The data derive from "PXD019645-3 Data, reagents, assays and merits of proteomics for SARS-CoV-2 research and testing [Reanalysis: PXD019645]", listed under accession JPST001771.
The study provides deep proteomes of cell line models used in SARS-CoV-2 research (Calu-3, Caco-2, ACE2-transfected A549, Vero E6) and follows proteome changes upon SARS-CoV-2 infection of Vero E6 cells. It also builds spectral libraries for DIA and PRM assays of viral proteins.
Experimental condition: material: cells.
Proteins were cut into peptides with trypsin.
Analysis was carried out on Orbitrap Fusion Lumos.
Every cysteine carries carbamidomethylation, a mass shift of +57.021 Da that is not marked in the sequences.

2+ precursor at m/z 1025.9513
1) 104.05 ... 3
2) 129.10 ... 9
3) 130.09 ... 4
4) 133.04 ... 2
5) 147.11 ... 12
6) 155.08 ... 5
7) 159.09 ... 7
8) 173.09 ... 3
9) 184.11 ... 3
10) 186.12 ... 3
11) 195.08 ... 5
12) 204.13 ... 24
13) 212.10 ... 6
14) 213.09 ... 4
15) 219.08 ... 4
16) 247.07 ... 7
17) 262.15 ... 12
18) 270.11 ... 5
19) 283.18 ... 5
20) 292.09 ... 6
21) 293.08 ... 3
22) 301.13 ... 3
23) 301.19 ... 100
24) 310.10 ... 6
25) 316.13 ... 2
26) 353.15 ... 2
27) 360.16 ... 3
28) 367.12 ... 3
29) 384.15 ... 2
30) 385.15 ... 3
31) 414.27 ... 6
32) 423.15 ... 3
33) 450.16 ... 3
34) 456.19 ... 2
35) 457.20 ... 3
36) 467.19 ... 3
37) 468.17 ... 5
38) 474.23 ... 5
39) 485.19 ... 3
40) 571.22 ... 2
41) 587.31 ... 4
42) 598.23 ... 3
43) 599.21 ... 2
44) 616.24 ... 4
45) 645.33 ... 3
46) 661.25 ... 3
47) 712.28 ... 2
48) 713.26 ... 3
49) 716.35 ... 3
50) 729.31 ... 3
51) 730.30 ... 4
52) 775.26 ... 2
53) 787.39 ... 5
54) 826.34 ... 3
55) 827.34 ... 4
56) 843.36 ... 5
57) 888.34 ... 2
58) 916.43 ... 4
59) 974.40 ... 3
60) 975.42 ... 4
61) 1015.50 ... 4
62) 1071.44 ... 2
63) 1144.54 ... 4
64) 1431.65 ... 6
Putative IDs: {"DMLMEGTEEVEAELPDSR": "99%"}
Mods: none; Intensity explained: 18%; Bonds covered: 11 of 17; Precursor neutral mass: 2049.888 Da
What each peak is: 262.15: y2 | 474.23: y4 | 587.31: y5 | 716.35: y6 | 787.39: y7 | 916.43: y8 | 1015.50: y9 | 1144.54: y10 | 1431.65: y13 | 247.07: b2 | 360.16: b3 | 457.20: y4-NH3 | 219.08: a2 | 104.05: imm. M
Probable second peptide in the scan: NPDGTMNLMNWECAIPGK [z=2] - 147.11: y1 | 204.13: y2 | 212.10: b2 | 301.19: y3 | 384.15: b4 | 414.27: y4 | 485.19: b5 | 616.24: b6 | 645.33: y6 | 843.36: b8 | 974.40: b9